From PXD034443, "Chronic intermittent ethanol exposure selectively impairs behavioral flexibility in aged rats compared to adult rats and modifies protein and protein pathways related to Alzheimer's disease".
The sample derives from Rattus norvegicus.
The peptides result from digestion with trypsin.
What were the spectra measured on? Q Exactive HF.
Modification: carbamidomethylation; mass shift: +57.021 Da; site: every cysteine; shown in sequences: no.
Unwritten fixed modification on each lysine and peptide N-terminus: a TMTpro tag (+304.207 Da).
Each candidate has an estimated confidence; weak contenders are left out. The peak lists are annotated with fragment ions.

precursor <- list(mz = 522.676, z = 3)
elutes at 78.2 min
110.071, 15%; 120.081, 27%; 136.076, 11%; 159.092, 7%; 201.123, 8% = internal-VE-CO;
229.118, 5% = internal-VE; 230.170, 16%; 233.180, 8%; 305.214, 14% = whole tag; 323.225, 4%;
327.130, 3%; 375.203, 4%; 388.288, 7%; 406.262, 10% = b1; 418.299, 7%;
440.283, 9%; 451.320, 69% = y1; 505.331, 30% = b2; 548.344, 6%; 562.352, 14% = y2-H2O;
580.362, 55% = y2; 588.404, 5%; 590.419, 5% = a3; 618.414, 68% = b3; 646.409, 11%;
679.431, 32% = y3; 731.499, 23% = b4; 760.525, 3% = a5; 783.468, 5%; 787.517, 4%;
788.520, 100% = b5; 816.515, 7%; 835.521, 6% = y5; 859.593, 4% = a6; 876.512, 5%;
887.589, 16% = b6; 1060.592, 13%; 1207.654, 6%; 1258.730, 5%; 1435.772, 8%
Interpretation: TVLLGVVEK, probability 0.99
Precursor neutral mass: 1565.006 Da; Residues whose order the peaks leave open: none